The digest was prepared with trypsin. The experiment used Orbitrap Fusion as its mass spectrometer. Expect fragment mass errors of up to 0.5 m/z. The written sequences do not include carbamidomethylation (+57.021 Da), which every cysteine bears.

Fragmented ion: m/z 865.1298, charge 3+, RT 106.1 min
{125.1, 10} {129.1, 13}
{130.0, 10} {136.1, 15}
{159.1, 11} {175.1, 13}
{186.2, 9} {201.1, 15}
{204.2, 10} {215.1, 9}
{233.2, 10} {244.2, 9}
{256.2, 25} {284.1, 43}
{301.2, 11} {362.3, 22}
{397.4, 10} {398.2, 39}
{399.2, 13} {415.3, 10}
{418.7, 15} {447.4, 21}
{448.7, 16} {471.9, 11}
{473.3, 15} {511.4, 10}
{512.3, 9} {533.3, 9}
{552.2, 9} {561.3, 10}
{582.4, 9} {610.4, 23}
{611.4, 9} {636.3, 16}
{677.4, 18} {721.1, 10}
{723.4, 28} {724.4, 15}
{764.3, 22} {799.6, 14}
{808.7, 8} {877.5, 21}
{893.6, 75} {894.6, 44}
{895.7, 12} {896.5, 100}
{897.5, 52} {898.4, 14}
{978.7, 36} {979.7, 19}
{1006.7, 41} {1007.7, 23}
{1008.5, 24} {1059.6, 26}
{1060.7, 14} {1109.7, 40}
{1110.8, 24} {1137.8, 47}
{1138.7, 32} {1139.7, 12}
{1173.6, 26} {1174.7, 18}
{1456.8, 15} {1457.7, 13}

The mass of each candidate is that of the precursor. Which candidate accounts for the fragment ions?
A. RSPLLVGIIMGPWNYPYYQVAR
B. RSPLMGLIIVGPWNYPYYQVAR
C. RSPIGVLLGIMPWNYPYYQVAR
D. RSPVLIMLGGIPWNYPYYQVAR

Candidate C, RSPIGVLLGIMPWNYPYYQVAR.

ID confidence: 99%
Ions assigned:
ion	m/z
a1	129.1
immonium Y	136.1
immonium W	159.1
y1	175.1
b2	244.2
b5^2+	256.2
b7^2+	362.3
b8^2+	418.7
b9^2+	447.4
y4	473.3
b5	511.4
a6	582.4
b6	610.4
b6 13C	611.4
y5	636.3
b7	723.4
b7 13C	724.4
y6	799.6
b9	893.6
b9 13C	894.6
y7	896.5
y7 13C	897.5
a10	978.7
b10	1006.7
b10 13C	1007.7
y8	1059.6
y8 13C	1060.7
b11	1137.8
b11 13C	1138.7
y9	1173.6
y11	1456.8
y11 13C	1457.7